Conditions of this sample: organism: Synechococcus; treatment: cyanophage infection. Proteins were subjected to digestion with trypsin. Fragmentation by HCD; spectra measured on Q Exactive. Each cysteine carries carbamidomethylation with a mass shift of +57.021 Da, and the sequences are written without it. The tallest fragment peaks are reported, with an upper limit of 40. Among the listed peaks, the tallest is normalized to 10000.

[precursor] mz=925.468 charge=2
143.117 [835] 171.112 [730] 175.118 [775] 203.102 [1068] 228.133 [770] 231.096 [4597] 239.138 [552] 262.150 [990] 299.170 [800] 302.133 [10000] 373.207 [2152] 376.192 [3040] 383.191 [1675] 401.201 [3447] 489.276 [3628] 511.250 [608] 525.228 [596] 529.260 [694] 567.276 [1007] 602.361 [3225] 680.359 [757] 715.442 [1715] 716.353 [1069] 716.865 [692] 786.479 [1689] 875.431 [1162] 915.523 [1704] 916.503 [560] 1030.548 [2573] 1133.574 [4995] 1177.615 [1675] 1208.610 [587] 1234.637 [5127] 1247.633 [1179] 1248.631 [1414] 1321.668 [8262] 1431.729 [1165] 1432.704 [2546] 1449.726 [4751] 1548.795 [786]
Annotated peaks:
mz,ion
143.12,int AV-CO
171.11,int AV
175.12,y1
203.10,a2
228.13,int VQ
231.10,b2
262.15,y2
299.17,int AVQ
302.13,b3
373.21,a4
376.19,y3
383.19,b4-H2O
401.20,b4
489.28,y4
511.25,b5-H2O
529.26,b5
602.36,y5
715.44,y6
786.48,y7
915.52,y8
1030.55,y9
1177.62,y10
1234.64,y11
1321.67,y12
1431.73,y13-H2O
1432.70,y13-NH3
1449.73,y13
1548.80,y14
Call: TEAVQSGFDEALLLNSR [0.99]
Mods: none
Bonds covered: 15 of 16
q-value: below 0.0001
Precursor neutral mass: 1848.921 Da
Stretches of unproven order: T1-E2